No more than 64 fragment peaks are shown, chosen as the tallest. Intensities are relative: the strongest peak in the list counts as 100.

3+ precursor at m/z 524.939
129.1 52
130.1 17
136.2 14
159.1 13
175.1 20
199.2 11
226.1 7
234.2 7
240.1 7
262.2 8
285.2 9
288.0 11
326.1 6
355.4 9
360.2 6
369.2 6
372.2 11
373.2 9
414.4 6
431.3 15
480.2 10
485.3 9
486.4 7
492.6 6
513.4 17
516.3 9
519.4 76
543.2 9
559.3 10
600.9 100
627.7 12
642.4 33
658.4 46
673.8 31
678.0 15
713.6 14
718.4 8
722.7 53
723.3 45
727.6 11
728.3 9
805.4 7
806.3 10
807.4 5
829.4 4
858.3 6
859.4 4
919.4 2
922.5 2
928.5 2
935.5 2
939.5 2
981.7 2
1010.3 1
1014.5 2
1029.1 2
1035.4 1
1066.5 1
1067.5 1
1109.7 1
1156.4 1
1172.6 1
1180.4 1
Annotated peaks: 175.1 [y1 +R]; 360.2 [y3 +GQ]; 431.3 [y4 +A]; 600.9 [y9(2+)]; 658.4 [y10(2+) +D]; 722.7 [y11(2+) +E]; 285.2 [y2-18]; 559.3 [y5 or b4]; 519.4 [parent-18(3+)]; 159.1 [imm W]
Hits: {"KEDWRLWQAGQR": "99%"}
Modified residues: none; Molecular formula: C70H105N23O19; Calculated mass: 1571.7957 Da; Explained intensity: 42%; Bonds covered: 6 of 11; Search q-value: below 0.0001; Precursor neutral mass: 1571.795 Da

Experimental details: Proteolysis: trypsin. For these measurements the instrument was Orbitrap Fusion and fragmentation was done by HCD. Fragment tolerance: 0.5 m/z.